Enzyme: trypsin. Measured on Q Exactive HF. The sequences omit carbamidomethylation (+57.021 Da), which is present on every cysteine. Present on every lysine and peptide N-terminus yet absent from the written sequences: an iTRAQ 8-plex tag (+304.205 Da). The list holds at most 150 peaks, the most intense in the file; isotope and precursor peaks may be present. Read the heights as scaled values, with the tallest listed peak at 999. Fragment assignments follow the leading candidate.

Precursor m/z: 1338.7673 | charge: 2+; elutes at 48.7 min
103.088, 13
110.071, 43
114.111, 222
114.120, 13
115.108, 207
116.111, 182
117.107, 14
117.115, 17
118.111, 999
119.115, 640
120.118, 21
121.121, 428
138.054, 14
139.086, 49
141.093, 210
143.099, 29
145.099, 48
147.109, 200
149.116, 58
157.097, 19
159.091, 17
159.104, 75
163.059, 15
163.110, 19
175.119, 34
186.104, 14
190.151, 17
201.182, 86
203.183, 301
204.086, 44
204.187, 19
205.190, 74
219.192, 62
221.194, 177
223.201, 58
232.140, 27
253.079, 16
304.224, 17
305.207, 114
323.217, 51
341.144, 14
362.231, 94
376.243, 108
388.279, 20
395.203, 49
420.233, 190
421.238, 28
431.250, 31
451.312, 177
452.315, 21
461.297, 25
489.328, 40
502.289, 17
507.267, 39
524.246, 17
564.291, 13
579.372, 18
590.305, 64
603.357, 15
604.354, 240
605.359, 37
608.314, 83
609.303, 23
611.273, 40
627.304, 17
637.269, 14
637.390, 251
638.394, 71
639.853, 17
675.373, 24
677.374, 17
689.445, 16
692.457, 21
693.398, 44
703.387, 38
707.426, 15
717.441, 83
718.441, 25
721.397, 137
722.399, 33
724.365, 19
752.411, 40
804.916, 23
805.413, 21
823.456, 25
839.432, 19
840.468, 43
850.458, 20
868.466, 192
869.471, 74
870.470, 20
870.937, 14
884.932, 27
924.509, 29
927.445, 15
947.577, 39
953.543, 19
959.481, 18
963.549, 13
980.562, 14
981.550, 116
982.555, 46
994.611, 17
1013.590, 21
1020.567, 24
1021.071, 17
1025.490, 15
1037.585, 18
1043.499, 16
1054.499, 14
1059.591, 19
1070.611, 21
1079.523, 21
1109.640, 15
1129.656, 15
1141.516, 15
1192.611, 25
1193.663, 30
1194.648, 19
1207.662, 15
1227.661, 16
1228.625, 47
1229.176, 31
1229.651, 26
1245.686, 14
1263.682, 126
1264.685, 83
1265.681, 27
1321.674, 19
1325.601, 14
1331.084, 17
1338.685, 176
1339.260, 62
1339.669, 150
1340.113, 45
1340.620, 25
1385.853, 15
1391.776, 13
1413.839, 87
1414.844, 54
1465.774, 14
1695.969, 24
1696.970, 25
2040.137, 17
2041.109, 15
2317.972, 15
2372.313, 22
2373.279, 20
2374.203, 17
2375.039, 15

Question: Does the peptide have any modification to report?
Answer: Yes, the following: deamidation on N13.

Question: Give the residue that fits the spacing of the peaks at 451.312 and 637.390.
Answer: The distance between the peaks is 186.078, which fits the residue mass of tryptophan (W), 186.079.

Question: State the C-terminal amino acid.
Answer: Lysine, i.e. K.

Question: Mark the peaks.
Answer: 118.111 = tag reporter, 119.115 = tag reporter, 121.121 = tag reporter, 637.390 = y2, 114.111 = tag reporter, 115.108 = tag reporter, 868.466 = b5, 420.233 = b1, 116.111 = tag reporter, 451.312 = y1, 721.397 = b4, 1263.682 = y8, 981.550 = b6, 1413.839 = b7, 608.314 = b3, 1264.685 = y8 isotope, 869.471 = b5 isotope, 638.394 = y2 isotope, 590.305 = b3-18, 1414.844 = b7 isotope, 982.555 = b6 isotope, 693.398 = a4, 840.468 = a5, 752.411 = y3, 507.267 = b2, 703.387 = b4-18, 722.399 = b4 isotope, 924.509 = y5, 421.238 = b1 isotope, 1265.681 = y8 2nd isotope, 823.456 = y4, 1696.970 = y9 isotope, 1020.567 = b13^2, 1695.969 = y9, 120.118 = tag reporter, 452.315 = y1 isotope, 870.470 = b5 2nd isotope, 850.458 = b5-18, 1037.585 = y6, 2040.137 = b13, 117.115 = tag reporter, 1021.071 = b13^2 isotope, 159.091 = W immonium, 707.426 = b7^2, 1385.853 = a7, 1245.686 = y8-18, 117.107 = tag reporter, 114.120 = tag reporter, 963.549 = b6-18

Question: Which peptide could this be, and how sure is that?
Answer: DSTLFIKPELTAN[Deamidated]WK
Reliability: 99%

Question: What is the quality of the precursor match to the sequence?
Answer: By calculation the m/z is 1338.7724, which means an error of -3.8 ppm.

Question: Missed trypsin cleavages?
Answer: Zero.